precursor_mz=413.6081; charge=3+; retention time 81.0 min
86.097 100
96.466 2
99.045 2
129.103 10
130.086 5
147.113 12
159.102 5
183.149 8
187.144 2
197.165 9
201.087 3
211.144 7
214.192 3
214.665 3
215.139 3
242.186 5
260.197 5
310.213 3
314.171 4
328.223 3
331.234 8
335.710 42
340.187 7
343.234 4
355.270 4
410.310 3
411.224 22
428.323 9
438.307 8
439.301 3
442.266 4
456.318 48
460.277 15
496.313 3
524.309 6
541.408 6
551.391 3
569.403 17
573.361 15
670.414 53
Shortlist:
  KLTILPLEAIK: near certain, 99%
Modified residues: none | From protein: F-ATPase gamma subunit (WBGene00304829, A0A8R1Z6L0) | Taxon: Pristionchus pacificus | Residues the ladder does not order: K1-L2
Interpreted peaks: 86.097 L/I immonium, 129.103 y1-H2O, 130.086 y1-NH3, 147.113 y1, 183.149 int LP-CO, 187.144 int LT-CO, 201.087 int EA, 211.144 int LP, 214.192 a2, 215.139 int LT, 242.186 b2, 260.197 y2, 310.213 int LTI-H2O, 314.171 int LEA, 328.223 int LTI, 331.234 y3, 335.710 y6(2+), 340.187 int PLE, 343.234 b3, 411.224 int PLEA, 428.323 a4, 438.307 b4-H2O, 442.266 y4-H2O, 456.318 b4, 460.277 y4, 524.309 int PLEAI, 541.408 a5, 551.391 b5-H2O, 569.403 b5, 573.361 y5, 670.414 y6

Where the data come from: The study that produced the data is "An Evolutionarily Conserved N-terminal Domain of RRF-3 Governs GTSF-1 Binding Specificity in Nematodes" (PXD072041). Species listed for the study: Caenorhabditis briggsae and Pristionchus pacificus. Sample conditions: material: whole animals (gravid adults); genotype: wild type; treatment: IgG control (rabbit IgG); time: adult; extract: immunoprecipitation. Proteolytic enzyme: trypsin. Instrument: Q Exactive Plus (fragmentation by HCD).